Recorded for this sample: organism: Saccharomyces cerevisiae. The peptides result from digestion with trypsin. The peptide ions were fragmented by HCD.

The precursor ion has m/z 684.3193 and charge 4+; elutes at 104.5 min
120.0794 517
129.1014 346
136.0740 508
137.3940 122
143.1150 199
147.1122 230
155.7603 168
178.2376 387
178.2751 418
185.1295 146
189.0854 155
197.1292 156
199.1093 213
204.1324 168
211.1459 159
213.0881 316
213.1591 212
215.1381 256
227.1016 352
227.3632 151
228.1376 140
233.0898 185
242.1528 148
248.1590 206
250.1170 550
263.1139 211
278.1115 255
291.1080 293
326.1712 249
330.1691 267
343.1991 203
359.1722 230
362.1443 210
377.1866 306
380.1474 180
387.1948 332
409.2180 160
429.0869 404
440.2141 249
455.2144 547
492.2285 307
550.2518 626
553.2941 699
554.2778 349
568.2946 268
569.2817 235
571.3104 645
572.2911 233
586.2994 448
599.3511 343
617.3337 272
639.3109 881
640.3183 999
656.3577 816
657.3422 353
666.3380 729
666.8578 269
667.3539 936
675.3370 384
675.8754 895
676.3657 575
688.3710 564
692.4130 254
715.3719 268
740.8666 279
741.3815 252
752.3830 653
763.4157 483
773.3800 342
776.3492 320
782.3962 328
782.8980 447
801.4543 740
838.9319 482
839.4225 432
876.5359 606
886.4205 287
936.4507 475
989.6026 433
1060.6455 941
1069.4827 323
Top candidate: KEYEPESTGSSFHDFLQLFDETK
Conf.: 0.90
PTMs: none
Molecular formula: C123H176N28O43
Theoretical neutral mass: 2733.2446 Da
Mass error: +1.3 ppm
Explained intensity: 17%
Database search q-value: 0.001
Order not fixed by the main ion series: K1-E4, P5-E6, T8-Q17, D20-E21
Peaks accounted for: 120.08 (F immonium); 129.10 (y1-H2O); 136.07 (Y immonium); 147.11 (y1); 248.16 (y2); 492.23 (y4); 550.25 (b4); 639.31 (y5); 752.38 (y6); 776.35 (b6); 936.45 (y16²⁺)